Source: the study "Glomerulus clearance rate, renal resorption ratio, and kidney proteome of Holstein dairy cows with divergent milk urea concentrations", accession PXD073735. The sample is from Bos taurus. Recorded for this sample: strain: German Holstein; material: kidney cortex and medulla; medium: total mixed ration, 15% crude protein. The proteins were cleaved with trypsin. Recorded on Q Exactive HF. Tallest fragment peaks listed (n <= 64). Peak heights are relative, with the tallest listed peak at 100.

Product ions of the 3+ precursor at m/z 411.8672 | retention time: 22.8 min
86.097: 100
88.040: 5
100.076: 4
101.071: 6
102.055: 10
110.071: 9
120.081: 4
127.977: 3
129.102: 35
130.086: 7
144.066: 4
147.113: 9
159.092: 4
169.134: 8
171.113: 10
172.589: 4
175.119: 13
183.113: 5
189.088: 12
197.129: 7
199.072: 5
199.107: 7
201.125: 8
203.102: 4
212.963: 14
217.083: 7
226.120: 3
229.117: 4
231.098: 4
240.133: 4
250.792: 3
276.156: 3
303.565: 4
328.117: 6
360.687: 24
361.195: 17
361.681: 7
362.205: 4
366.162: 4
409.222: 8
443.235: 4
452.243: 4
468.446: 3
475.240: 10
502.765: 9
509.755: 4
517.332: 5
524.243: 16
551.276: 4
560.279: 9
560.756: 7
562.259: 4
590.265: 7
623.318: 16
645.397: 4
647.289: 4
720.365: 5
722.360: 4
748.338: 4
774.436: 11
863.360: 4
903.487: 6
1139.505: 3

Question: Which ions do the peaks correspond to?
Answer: 175.119 (y1+); 361.195 (y2+); 475.240 (y3+); 590.265 (y4+); 647.289 (y5+); 748.338 (y6+); 863.360 (y7+); 560.756 (y9++); 172.589 (y2-NH3++); 366.162 (y6-NH3++); 86.097 (imm. L/I); 88.040 (imm. D); 102.055 (imm. E); 159.092 (imm. W)

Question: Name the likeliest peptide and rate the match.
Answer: IKEDTGDNWR
Estimated confidence: 0.99

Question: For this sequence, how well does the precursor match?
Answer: Against the calculated m/z of 411.8668, the error is +1.0 ppm.